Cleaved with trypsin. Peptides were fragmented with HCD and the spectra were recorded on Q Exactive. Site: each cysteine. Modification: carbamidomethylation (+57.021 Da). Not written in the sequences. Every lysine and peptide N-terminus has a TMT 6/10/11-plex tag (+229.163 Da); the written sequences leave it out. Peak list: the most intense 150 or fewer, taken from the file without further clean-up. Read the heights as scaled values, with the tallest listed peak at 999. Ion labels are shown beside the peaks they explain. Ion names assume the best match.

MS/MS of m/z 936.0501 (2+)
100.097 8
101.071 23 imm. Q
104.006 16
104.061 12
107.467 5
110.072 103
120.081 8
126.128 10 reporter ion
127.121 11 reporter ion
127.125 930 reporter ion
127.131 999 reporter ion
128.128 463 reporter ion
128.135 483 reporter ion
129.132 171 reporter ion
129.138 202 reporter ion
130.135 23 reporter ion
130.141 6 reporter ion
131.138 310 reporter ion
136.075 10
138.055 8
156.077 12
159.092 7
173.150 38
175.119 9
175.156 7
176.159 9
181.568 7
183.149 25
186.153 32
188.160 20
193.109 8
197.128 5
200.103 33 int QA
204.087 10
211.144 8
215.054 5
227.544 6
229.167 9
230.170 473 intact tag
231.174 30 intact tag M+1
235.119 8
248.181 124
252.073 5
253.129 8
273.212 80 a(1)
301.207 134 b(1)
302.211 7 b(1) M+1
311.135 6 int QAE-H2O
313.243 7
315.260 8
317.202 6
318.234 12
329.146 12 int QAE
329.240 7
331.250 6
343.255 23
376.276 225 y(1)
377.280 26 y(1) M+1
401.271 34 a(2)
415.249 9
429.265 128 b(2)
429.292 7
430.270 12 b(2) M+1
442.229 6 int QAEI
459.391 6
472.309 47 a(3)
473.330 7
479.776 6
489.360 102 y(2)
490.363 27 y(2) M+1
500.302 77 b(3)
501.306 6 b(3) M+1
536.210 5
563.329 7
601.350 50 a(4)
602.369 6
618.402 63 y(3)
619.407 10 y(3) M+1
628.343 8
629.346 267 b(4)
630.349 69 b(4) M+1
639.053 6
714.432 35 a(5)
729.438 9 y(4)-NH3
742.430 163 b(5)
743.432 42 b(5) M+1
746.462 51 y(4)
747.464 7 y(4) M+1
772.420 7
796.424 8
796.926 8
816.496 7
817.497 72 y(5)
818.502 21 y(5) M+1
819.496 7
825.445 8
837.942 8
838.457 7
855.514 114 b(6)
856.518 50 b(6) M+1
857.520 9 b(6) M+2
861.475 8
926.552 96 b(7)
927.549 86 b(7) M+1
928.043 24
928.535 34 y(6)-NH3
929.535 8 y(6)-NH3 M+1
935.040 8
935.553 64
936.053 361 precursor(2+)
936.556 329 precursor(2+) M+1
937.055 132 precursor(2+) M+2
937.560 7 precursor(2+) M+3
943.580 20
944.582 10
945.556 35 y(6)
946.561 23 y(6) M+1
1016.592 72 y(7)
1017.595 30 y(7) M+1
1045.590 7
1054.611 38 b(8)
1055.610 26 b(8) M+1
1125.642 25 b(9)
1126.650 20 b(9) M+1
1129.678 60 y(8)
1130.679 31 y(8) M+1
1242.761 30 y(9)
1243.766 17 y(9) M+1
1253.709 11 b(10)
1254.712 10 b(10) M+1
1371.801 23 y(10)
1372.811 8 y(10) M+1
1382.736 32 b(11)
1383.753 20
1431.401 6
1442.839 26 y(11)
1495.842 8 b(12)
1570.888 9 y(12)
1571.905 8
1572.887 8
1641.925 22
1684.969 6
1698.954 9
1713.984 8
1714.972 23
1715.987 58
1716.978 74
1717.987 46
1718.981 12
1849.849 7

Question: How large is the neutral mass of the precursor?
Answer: A neutral mass of 1870.086 Da follows from (m/z − 1.00728) × 2.

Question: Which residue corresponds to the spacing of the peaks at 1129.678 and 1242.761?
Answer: Delta = 113.083; match: leucine or isoleucine (L/I) (residue mass 113.084).

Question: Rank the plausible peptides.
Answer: AQAEILAQAQELK, probability 99%

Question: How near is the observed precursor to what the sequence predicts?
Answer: Theoretical m/z = 936.0538, thus error = -3.9 ppm.